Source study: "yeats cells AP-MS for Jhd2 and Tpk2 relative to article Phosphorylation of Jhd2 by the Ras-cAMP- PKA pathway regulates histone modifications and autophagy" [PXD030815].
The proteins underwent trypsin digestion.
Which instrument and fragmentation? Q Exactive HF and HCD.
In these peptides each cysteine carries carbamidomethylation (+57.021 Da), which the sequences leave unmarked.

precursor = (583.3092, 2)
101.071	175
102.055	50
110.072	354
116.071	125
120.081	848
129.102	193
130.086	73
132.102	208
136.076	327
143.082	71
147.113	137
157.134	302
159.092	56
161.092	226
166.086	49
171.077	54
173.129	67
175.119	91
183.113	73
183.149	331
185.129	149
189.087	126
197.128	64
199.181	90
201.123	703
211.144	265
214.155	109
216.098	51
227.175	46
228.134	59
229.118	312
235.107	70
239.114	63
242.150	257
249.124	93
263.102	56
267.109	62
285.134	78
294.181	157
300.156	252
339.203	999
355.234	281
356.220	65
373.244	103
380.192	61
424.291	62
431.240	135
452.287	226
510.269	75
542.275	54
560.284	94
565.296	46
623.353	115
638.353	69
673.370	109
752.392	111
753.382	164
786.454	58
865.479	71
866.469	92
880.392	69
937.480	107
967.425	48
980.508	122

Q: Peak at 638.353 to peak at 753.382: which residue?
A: They sit 115.029 apart, and that matches aspartate (D) (residue mass 115.027).

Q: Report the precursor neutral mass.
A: M = (m/z − 1.00728) × 2 = 1164.604 Da.

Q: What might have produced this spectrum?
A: DIAIDSTGVFK, probability 99%

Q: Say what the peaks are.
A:
120.081 immonium F
201.123 a2
229.118 b2
300.156 b3
129.102 y1-H2O
753.382 y7
294.181 y2
147.113 y1
866.469 y8
130.086 y1-NH3
638.353 y6

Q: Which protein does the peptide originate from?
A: Glyceraldehyde-3-phosphate dehydrogenase 2 (TDH2, P00358), residues 91 to 101 (other genes whose proteins hold it: 1).